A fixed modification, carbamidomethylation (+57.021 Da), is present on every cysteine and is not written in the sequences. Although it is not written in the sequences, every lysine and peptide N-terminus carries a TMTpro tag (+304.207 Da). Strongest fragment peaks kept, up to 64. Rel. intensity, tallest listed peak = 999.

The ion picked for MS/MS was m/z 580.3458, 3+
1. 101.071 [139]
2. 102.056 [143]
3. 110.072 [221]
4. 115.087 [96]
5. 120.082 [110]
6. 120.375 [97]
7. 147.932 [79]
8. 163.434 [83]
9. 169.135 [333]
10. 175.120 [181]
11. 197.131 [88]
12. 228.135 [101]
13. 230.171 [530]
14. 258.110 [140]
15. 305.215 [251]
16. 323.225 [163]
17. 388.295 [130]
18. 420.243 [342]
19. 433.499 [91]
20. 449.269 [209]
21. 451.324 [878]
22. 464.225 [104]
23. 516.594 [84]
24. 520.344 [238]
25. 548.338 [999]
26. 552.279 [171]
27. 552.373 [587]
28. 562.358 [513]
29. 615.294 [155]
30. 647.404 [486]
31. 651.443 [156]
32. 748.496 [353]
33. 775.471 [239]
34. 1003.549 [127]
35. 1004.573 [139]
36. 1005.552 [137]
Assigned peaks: y1 (451.324), y2 (552.373), y3 (651.443), y4 (748.496), b2 (449.269), b3 (548.338), b4 (647.404), b5 (775.471), a3 (520.344), internal PV-CO (169.135), internal PV (197.131), internal VQ (228.135), internal QE (258.110), immonium Q (101.071), immonium E (102.056), tag ion (305.215)
Proposed peptide: GSVVQESPVTK 99%
Formula: C64[13C]14H133N15[15N]4O24
Explained intensity: 60%
Cleavages seen: 8 of 10
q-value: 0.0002
Protein match: Bridge-like lipid transfer protein family member 1 (Bltp1, A2AAE1)
Position in protein: 2362-2372
Organism: Mus musculus

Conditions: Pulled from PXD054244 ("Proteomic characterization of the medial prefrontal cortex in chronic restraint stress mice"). Organism of origin: Mus musculus. Proteolysis was carried out with trypsin. The measurements were made on Orbitrap Fusion Lumos.